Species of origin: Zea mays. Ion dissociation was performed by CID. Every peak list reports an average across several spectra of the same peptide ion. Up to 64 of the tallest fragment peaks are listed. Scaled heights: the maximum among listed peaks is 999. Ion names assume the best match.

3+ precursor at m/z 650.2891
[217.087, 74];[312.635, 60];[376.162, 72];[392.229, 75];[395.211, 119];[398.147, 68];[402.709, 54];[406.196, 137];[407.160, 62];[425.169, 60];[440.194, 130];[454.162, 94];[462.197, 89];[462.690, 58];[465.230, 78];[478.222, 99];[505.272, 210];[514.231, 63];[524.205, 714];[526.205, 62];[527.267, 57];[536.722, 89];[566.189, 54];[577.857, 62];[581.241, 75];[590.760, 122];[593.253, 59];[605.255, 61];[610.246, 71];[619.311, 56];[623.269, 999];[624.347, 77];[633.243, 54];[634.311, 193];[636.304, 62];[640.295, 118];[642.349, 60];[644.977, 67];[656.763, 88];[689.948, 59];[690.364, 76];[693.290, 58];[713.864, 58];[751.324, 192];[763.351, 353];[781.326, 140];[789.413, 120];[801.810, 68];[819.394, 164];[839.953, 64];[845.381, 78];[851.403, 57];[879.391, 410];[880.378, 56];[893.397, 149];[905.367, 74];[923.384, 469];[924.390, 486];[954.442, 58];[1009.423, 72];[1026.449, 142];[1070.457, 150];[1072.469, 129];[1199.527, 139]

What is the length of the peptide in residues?
16 residues.

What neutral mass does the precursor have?
The calculation (m/z − 1.00728) × 3 returns 1947.845 Da.

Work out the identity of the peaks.
376.162,b7 2+
440.194,b8 2+
462.197,y7 2+
505.272,y4
524.205,b5
566.189,int. FC[Carbamidomethyl]EE
590.760,y9-H2O 2+
605.255,b6-H2O
623.269,b6
634.311,y5
751.324,b7
763.351,y6
879.391,b8
905.367,y7-H2O
923.384,y7
924.390,y7 iso1
1009.423,b9-NH3
1026.449,b9
1070.457,y8

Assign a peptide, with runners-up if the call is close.
HDEAAVQQFC[Carbamidomethyl]EEVC[Carbamidomethyl]VK
Conf.: 0.99

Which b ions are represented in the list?
b5, b6, b7, b8 and b9.